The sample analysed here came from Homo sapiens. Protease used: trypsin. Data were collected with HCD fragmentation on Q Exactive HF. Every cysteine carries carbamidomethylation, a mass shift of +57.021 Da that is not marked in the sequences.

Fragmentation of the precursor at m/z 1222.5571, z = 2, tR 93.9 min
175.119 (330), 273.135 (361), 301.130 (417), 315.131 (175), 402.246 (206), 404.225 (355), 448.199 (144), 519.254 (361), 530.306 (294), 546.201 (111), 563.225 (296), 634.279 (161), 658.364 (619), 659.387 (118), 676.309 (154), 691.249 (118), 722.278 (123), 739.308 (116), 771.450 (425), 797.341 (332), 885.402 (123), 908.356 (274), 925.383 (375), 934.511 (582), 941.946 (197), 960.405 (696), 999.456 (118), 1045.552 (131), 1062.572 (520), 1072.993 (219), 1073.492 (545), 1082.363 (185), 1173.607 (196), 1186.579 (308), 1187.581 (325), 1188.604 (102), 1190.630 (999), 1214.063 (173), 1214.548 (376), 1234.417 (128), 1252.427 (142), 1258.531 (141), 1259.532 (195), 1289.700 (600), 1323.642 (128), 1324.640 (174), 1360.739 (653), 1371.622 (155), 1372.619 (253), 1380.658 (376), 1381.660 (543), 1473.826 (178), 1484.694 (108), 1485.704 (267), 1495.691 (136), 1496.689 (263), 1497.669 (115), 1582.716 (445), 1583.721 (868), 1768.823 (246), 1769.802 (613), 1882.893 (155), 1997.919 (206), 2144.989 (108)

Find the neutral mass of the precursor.
The expression (m/z − 1.00728) × 2 evaluates to 2443.100 Da.

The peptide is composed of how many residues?
Its length is 19 residues.

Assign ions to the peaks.
175.119 (y1 +R), 404.225 (y3 +QT), 519.254 (y4 +D), 634.279 (y5 +D), 797.341 (y6 +Y), 960.405 (y7 +Y), 1073.492 (y8 +I), 1186.579 (y9 +L), 1323.642 (y10 +H), 1380.658 (y11 +G), 1495.691 (y12 +D), 1582.716 (y13 +S), 301.130 (b2 +NW), 448.199 (b3 +F), 563.225 (b4 +D), 676.309 (b5 +L), 1258.531 (b10), 1371.622 (b11 +L), 1484.694 (b12 +I), 546.201 (b4-NH3), 273.135 (a2), 1187.581 (y9 M+1), 1259.532 (b10 M+1), 1324.640 (y10 M+1), 1372.619 (b11 M+1), 1381.660 (y11 M+1)

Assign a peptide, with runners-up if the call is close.
NWFDLWSDGHLIYYDDQTR - very high, 99%

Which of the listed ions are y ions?
y1, y3, y4, y5, y6, y7, y8, y9, y10, y11, y12 and y13.

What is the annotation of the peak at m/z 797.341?
The peak at m/z 797.341 comes from y6, that is, the last 6 residues (YDDQTR), charge 1+.

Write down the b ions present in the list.
b2, b3, b4, b5, b10, b11 and b12.

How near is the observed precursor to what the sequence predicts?
Calc. m/z 1222.5507, error +5.2 ppm.